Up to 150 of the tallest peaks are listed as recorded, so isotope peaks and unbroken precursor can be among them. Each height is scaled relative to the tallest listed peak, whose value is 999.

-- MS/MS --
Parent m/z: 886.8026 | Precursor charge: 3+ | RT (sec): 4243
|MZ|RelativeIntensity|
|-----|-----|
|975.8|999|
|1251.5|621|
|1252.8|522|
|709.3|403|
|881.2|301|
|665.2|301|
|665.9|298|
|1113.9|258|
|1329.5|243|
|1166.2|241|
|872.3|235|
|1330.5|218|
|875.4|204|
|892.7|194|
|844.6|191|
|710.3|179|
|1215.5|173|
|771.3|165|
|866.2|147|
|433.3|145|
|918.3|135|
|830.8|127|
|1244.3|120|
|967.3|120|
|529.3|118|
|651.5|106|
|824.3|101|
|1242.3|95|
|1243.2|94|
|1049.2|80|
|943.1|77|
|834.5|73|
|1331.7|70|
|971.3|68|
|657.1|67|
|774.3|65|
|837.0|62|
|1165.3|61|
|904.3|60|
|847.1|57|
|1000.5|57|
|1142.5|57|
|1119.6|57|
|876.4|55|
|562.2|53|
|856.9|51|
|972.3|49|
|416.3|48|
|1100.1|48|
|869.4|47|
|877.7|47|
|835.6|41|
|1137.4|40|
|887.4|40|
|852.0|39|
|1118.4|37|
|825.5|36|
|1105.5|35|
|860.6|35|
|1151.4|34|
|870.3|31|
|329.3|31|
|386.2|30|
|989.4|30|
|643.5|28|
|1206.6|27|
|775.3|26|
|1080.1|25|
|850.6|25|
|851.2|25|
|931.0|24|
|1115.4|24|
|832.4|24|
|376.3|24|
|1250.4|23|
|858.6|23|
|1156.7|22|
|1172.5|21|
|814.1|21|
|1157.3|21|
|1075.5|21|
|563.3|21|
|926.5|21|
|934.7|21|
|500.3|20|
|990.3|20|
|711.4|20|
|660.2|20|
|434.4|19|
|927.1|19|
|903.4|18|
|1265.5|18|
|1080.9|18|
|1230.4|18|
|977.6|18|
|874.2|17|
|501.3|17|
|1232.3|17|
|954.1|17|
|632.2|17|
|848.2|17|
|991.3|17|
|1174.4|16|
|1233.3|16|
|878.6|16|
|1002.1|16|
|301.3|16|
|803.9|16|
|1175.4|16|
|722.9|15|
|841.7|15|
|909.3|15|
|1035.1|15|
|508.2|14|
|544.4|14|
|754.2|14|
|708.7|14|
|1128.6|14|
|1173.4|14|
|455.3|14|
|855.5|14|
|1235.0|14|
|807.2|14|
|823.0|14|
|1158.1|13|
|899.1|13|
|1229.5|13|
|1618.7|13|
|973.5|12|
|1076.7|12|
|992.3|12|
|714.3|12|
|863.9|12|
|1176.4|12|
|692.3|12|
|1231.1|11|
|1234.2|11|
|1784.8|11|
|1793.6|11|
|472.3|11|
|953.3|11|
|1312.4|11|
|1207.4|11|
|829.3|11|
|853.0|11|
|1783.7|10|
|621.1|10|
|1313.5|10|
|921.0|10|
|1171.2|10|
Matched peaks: b13^2 = 975.8 | y4 = 709.3 | y9^2 or b8^2 = 665.2 | b15^2 = 1113.9 | y9 = 1329.5 | y9 M+1 = 1330.5 | b6 = 875.4 | y11^2 = 892.7 | b11^2 = 844.6 | y4 M+1 = 710.3 | y8-NH3 = 1215.5 | b10^2 = 771.3 | y2 = 433.3 | b12^2 = 918.3 | y5 = 824.3 | b14^2 = 1049.2 | y12^2 = 943.1 | y6 = 971.3 | b5 = 774.3 | b6 M+1 = 876.4 | y3 = 562.2 | y2-NH3 = 416.3 | y7 = 1118.4 | y5 M+1 = 825.5 | b1 = 329.3 | b2 = 386.2 | b5 M+1 = 775.3 | y14^2 = 1080.1 | y1 = 376.3 | y3 M+1 = 563.3 | b3 = 500.3 | y2 M+1 = 434.4
Best candidate: (+229.16)-VGNC(+57.02)NTPK(+229.16)PNFFDFEGK(+229.16), probability 99%
Mods: a TMT 6/10/11-plex tag on the N-terminus, carbamidomethylation on C4, a TMT 6/10/11-plex tag on K8 and a TMT 6/10/11-plex tag on K17 | Formula: C112[13C]12H187N26[15N]3O33S | Theoretical neutral mass: 2657.3880 Da | Precursor error: -0.8 ppm | Intensity explained: 45% | Cleavages seen: 13 of 16 | Protein match: Acyl-CoA-binding domain-containing protein 6 (Acbd6, Q9D061) | Protein positions: 77-93 | Neutral mass: 2657.386 Da | Order taken from the database: C4-N5, P7-K8, P9-N10

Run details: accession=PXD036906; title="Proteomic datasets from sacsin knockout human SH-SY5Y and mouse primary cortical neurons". Sample species: Mus musculus. The digest was prepared with trypsin. MS2 fragmentation method: CID. Fragments were measured at unit resolution, so match them within 0.5 m/z.